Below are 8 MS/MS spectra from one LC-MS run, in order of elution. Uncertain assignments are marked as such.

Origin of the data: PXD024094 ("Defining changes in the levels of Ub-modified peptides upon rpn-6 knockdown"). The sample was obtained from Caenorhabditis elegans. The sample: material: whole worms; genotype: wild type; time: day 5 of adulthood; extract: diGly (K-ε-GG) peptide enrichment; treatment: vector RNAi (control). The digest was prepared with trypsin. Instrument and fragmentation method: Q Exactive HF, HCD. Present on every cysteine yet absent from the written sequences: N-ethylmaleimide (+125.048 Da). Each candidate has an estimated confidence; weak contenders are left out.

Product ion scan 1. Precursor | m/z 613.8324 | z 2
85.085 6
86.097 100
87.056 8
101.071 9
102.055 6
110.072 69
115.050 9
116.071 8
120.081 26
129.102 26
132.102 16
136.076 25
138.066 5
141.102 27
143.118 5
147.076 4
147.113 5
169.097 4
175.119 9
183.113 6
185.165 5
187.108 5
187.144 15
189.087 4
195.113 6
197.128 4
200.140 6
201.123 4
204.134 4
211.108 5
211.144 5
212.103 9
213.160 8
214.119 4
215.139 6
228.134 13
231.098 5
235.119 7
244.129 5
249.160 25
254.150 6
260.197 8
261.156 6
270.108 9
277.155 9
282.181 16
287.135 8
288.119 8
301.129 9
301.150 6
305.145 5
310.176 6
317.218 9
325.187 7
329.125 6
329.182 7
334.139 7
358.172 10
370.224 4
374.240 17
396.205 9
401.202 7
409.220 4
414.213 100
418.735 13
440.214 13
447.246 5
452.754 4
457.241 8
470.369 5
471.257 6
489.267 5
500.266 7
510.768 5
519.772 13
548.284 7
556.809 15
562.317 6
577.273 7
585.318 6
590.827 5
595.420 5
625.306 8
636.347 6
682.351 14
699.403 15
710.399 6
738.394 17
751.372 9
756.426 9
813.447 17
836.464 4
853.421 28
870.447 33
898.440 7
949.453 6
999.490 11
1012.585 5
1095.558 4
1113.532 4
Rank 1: IYHPNIDK(gg)L
Assignment confidence: 98%
Could also be: -
Mass error: +3.8 ppm; Cleavages seen: 6 of 8; Taxon: Caenorhabditis elegans
Labelled peaks: imm. L/I = 86.097 | imm. N = 87.056 | imm. H = 110.072 | y(1) = 132.102 | imm. Y = 136.076 | int. NI-CO = 200.140 | int. PN = 212.103 | int. NI = 228.134 | int. HP = 235.119 | a(2) = 249.160 | b(2) = 277.155 | int. YH = 301.129 | int. PNI = 325.187 | int. DK(gg) = 358.172 | y(2) = 374.240 | b(3)-H2O = 396.205 | b(3) = 414.213 | int. PNID = 440.214 | y(3)-H2O = 471.257 | y(3) = 489.267 | b(8)++ = 548.284 | y(4)-NH3 = 585.318 | b(5) = 625.306 | int. PNIDK(gg) = 682.351 | a(6) = 710.399 | b(6) = 738.394 | y(6) = 813.447 | b(7) = 853.421 | b(8) = 1095.558

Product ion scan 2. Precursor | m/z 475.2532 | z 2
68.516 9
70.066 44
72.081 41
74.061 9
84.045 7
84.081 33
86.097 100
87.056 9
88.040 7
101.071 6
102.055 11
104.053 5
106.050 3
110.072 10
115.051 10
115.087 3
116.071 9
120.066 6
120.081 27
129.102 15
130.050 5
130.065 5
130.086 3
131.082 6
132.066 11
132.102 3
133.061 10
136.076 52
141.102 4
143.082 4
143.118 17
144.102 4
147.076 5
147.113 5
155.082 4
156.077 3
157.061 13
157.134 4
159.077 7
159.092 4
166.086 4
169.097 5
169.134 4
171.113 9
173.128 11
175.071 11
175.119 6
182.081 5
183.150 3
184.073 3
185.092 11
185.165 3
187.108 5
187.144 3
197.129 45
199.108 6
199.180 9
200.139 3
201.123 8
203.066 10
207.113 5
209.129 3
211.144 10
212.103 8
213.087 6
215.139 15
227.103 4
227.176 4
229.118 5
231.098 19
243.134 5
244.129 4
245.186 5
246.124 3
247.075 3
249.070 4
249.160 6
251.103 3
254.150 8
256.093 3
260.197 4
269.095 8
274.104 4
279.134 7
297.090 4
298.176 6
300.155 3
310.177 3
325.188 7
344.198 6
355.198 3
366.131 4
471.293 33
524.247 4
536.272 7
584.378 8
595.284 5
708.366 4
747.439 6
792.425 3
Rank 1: SDYLPNLK
Assignment confidence: 50%
Could also be: none of these (confidence 50%)
Labelled peaks: imm. P = 70.066 | imm. K-NH3 = 84.081 | imm. L/I = 86.097 | imm. N = 87.056 | imm. D = 88.040 | y(1)-H2O = 129.102 | y(1)-NH3 = 130.086 | imm. Y = 136.076 | y(1) = 147.113 | a(2) = 175.071 | b(2) = 203.066 | y(2) = 260.197 | int. LPN = 325.188 | b(3) = 366.131 | y(4) = 471.293 | y(5) = 584.378 | y(6) = 747.439

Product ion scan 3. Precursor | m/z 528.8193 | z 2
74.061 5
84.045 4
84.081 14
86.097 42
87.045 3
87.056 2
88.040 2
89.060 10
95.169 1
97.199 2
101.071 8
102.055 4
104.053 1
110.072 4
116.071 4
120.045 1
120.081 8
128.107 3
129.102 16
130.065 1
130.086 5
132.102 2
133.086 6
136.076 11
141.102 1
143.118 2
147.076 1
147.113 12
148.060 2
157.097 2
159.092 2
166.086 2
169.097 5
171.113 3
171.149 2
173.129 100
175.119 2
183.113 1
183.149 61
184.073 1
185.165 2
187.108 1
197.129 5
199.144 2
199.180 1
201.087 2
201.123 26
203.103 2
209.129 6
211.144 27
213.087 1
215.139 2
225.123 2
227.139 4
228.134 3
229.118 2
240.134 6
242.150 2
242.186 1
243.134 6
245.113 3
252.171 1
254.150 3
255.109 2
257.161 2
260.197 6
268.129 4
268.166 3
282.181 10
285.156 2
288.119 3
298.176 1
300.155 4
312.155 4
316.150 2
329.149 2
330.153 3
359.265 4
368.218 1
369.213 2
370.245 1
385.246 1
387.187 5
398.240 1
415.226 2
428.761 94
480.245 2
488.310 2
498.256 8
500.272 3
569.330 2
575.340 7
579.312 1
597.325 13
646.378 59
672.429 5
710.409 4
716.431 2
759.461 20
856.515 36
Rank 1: TVPIASEVLK
Assignment confidence: 99%
Could also be: -
Mass error: +1.3 ppm; Cleavages seen: 8 of 9; Taxon: Caenorhabditis elegans
Labelled peaks: a(1) = 74.061 | imm. E-H2O = 84.045 | imm. K-NH3 = 84.081 | imm. L/I = 86.097 | imm. E = 102.055 | y(1)-H2O = 129.102 | y(1)-NH3 = 130.086 | y(1) = 147.113 | a(2) = 173.129 | b(2)-H2O = 183.113 | int. PI-CO = 183.149 | int. VP = 197.129 | b(2) = 201.123 | int. PI = 211.144 | int. EV = 229.118 | y(2)-H2O = 242.186 | y(2) = 260.197 | int. PIA = 282.181 | int. ASE = 288.119 | b(3) = 298.176 | int. SEV = 316.150 | y(3) = 359.265 | int. PIAS = 369.213 | int. ASEV = 387.187 | y(8)++ = 428.761 | y(4) = 488.310 | int. PIASE = 498.256 | b(6) = 569.330 | y(5) = 575.340 | int. PIASEV = 597.325 | y(6) = 646.378 | y(7) = 759.461 | y(8) = 856.515

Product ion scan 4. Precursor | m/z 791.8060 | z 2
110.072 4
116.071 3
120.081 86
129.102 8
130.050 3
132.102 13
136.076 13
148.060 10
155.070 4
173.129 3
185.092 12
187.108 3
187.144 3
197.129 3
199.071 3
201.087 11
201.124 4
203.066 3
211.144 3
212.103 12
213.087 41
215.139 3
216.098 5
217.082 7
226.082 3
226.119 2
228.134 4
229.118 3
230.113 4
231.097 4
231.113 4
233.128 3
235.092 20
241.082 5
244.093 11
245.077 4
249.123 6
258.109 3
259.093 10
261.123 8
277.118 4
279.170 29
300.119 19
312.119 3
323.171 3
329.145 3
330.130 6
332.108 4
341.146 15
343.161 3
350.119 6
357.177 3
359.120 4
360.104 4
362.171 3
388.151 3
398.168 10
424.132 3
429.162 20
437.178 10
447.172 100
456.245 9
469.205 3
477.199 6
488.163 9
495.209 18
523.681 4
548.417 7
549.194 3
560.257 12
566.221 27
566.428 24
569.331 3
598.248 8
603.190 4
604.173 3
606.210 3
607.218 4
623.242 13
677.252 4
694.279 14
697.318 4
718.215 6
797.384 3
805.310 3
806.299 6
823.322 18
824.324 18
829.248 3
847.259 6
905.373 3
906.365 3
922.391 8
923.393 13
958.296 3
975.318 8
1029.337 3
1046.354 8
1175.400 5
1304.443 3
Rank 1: NEDEDDEQAEEFL
Assignment confidence: 99%
Could also be: -
Mass error: +1.3 ppm; Cleavages seen: 11 of 12; Taxon: Caenorhabditis elegans
Labelled peaks: imm. F = 120.081 | y(1) = 132.102 | a(2) = 216.098 | b(2)-H2O = 226.082 | b(2) = 244.093 | y(2) = 279.170 | int. AEE-H2O = 312.119 | int. EQA = 329.145 | int. AEE = 330.130 | b(3) = 359.120 | int. DED = 360.104 | int. AEEF = 477.199 | b(4) = 488.163 | b(5) = 603.190 | b(6) = 718.215 | b(7)-H2O = 829.248 | b(7) = 847.259 | b(8)-NH3 = 958.296 | b(8) = 975.318 | b(9)-NH3 = 1029.337 | b(9) = 1046.354 | b(10) = 1175.400 | b(11) = 1304.443

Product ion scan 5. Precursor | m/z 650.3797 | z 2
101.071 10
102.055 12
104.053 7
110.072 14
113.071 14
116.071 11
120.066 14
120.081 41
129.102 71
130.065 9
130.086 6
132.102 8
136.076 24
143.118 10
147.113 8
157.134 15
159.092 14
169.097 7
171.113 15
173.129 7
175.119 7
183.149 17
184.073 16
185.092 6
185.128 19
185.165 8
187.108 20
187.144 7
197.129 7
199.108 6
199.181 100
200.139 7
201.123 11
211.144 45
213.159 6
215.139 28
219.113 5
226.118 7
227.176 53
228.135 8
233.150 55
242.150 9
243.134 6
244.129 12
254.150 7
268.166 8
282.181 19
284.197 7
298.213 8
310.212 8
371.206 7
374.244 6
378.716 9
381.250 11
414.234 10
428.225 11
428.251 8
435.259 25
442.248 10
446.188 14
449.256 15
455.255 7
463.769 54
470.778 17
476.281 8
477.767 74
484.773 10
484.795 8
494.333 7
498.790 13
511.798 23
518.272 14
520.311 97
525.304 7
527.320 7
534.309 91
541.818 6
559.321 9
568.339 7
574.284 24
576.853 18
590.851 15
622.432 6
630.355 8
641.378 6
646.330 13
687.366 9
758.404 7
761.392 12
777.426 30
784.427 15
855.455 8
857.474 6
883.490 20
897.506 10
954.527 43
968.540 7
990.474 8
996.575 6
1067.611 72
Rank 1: KDSDKPIVAILT
Assignment confidence: 99%
Could also be: -
Mass error: +0.2 ppm; Cleavages seen: 8 of 11; Taxon: Caenorhabditis elegans
Labelled peaks: y(1)-H2O = 102.055 | y(1) = 120.066 | y(2)-H2O = 215.139 | b(2)-H2O = 226.118 | y(2) = 233.150 | b(2) = 244.129 | int. IVA = 284.197 | int. AIL = 298.213 | int. PIV = 310.212 | int. PIVA = 381.250 | b(8)++ = 442.248 | b(4) = 446.188 | b(9)++ = 477.767 | int. PIVAI = 494.333 | b(10)-H2O++ = 525.304 | b(10)++ = 534.309 | b(5) = 574.284 | b(11)++ = 590.851 | precursor-H2O++ = 641.378 | b(7) = 784.427 | b(8) = 883.490 | b(9) = 954.527 | b(10) = 1067.611

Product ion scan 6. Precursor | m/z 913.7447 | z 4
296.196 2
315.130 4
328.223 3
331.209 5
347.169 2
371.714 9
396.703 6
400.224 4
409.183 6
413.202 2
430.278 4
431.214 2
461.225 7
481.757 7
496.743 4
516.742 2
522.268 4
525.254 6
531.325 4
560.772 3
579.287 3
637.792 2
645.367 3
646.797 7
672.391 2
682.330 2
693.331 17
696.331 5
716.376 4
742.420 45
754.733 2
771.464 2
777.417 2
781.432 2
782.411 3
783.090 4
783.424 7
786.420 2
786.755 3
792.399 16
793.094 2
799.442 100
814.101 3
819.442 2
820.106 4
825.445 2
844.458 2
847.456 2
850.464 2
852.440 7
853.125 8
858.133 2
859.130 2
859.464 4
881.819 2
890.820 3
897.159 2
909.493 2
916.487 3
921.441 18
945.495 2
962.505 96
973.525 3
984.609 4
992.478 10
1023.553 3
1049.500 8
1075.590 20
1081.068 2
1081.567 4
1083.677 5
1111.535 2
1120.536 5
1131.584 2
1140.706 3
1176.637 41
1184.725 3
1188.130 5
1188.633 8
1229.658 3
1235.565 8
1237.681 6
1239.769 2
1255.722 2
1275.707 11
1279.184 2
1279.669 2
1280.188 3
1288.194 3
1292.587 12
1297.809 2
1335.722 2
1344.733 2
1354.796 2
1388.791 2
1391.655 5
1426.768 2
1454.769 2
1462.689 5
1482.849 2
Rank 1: HVGDLGNVEAGADGVAKIKLTDTLVTLYGPNTVVGR with an M+2 precursor
Assignment confidence: 99%
Could also be: -
Cleavages seen: 28 of 35; Taxon: Caenorhabditis elegans
Labelled peaks: int. AGAD = 315.130 | y(3) = 331.209 | b(7)++ = 347.169 | y(7)++ = 371.714 | b(8)++ = 396.703 | y(8)++ = 400.224 | b(4) = 409.183 | y(4) = 430.278 | int. LTDT = 431.214 | b(9)++ = 461.225 | y(9)++ = 481.757 | b(10)++ = 496.743 | b(11)-NH3++ = 516.742 | b(5) = 522.268 | b(11)++ = 525.254 | y(5) = 531.325 | b(12)++ = 560.772 | b(6) = 579.287 | b(14)-H2O++ = 637.792 | y(6) = 645.367 | b(14)++ = 646.797 | b(7) = 693.331 | b(15)++ = 696.331 | y(7) = 742.420 | b(23)+++ = 754.733 | y(8)-H2O = 781.432 | y(8)-NH3 = 782.411 | b(8) = 792.399 | y(8) = 799.442 | b(25)+++ = 825.445 | y(16)-H2O++ = 844.458 | b(18)++ = 852.440 | b(26)+++ = 859.130 | b(26)+++ M+1 = 859.464 | b(19)++ = 916.487 | b(9) = 921.441 | y(9) = 962.505 | b(10) = 992.478 | b(21)++ = 1023.553 | b(11) = 1049.500 | y(10) = 1075.590 | b(22)++ = 1081.068 | b(22)++ M+1 = 1081.567 | b(12) = 1120.536 | b(23)++ = 1131.584 | y(11) = 1176.637 | b(24)++ = 1188.130 | b(24)++ M+1 = 1188.633 | b(13) = 1235.565 | y(12) = 1275.707 | b(26)-H2O++ = 1279.184 | b(26)-NH3++ = 1279.669 | b(26)++ = 1288.194 | b(14) = 1292.587 | b(27)-H2O++ = 1335.722 | b(27)++ = 1344.733 | y(13) = 1388.791 | b(15) = 1391.655 | b(29)++ = 1454.769 | b(16) = 1462.689

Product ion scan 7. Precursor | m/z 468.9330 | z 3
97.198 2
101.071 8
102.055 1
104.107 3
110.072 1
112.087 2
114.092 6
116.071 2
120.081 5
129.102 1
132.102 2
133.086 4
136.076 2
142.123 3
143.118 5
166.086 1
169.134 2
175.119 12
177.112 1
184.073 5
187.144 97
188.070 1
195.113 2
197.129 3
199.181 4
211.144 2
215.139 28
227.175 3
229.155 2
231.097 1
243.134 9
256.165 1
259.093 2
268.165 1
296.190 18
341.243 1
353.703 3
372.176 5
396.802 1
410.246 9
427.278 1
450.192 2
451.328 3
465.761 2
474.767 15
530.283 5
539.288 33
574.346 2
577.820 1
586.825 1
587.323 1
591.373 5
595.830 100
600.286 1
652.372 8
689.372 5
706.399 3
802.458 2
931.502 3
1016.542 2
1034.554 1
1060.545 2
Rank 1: TLLEEIDFLRR
Assignment confidence: 99%
Could also be: -
Mass error: -0.1 ppm; Cleavages seen: 8 of 10; Taxon: Caenorhabditis elegans
Labelled peaks: imm. E = 102.055 | imm. R-NH3 = 112.087 | imm. F = 120.081 | y(1) = 175.119 | a(2) = 187.144 | b(2)-H2O = 197.129 | int. LL-CO = 199.181 | b(2) = 215.139 | int. LL = 227.175 | int. EE-CO = 231.097 | int. LE = 243.134 | int. EE = 259.093 | y(4)++ = 296.190 | y(5)++ = 353.703 | int. LEE = 372.176 | y(6)++ = 410.246 | y(3)-NH3 = 427.278 | y(7)-H2O++ = 465.761 | y(7)++ = 474.767 | y(8)-H2O++ = 530.283 | y(8)++ = 539.288 | y(4)-NH3 = 574.346 | y(9)-H2O++ = 586.825 | y(9)-H2O++ M+1 = 587.323 | y(4) = 591.373 | y(9)++ = 595.830 | y(10)++ = 652.372 | y(5)-NH3 = 689.372 | y(5) = 706.399 | y(6)-NH3 = 802.458 | y(7)-NH3 = 931.502 | y(8)-NH3 = 1060.545

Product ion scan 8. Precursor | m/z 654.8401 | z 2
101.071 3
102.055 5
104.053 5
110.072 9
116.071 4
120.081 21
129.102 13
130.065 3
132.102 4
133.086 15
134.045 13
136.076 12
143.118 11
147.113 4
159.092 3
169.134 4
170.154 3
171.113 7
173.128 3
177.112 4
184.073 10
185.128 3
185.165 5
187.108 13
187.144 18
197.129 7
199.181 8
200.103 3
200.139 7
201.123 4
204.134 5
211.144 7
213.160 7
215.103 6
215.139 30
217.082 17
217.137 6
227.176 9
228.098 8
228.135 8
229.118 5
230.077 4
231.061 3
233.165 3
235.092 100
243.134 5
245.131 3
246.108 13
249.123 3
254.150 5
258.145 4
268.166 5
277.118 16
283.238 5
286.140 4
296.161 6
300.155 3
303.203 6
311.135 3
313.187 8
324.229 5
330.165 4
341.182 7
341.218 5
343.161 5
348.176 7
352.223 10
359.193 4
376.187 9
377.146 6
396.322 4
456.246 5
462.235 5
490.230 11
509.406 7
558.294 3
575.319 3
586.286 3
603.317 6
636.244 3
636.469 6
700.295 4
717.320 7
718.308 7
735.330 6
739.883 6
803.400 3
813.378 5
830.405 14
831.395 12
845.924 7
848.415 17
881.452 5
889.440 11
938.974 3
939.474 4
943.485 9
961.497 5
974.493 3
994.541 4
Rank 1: SGTIFDNIIITD
Assignment confidence: 99%
Could also be: -
Mass error: +3.6 ppm; Cleavages seen: 7 of 11; Taxon: Caenorhabditis elegans
Labelled peaks: imm. F = 120.081 | y(1) = 134.045 | y(2)-H2O = 217.082 | b(3)-H2O = 228.098 | y(2) = 235.092 | b(3) = 246.108 | y(3)-H2O = 330.165 | b(4)-H2O = 341.182 | int. NII = 341.218 | int. DNI = 343.161 | y(3) = 348.176 | b(4) = 359.193 | int. IFD = 376.187 | int. FDN = 377.146 | int. DNII = 456.246 | int. IFDN = 490.230 | b(7)-H2O = 717.320 | b(7)-NH3 = 718.308 | b(7) = 735.330 | b(8)-H2O = 830.405 | b(8)-NH3 = 831.395 | b(8) = 848.415 | b(9)-H2O = 943.485 | b(9) = 961.497